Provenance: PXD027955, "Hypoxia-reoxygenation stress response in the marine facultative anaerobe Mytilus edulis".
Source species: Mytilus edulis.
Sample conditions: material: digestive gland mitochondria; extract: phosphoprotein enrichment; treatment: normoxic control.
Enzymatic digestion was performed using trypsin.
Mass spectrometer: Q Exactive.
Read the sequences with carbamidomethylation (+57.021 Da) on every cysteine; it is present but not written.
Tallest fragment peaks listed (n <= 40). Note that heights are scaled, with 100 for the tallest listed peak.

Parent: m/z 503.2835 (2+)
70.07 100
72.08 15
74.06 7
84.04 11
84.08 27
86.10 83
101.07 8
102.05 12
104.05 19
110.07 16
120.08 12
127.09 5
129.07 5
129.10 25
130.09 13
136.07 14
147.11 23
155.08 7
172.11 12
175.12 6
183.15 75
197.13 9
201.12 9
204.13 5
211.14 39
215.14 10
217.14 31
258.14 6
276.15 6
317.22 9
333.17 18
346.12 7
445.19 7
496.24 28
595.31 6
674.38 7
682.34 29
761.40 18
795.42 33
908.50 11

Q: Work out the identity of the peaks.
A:
- y1, 147.11
- y2, 276.15
- y3, 333.17
- y4, 496.24
- y5, 595.31
- y6, 682.34
- y7, 795.42
- y8, 908.50
- b2, 211.14
- y1-H2O, 129.10
- y1-NH3, 130.09
- y2-H2O, 258.14
- a2, 183.15
- IS internal, 201.12
- imm. P, 70.07
- imm. V, 72.08
- imm. E-H2O, 84.04
- imm. K-NH3, 84.08
- imm. L/I, 86.10
- imm. E, 102.05
- imm. Y, 136.07

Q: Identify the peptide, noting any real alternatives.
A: PLISVYGEK
Match confidence: 0.99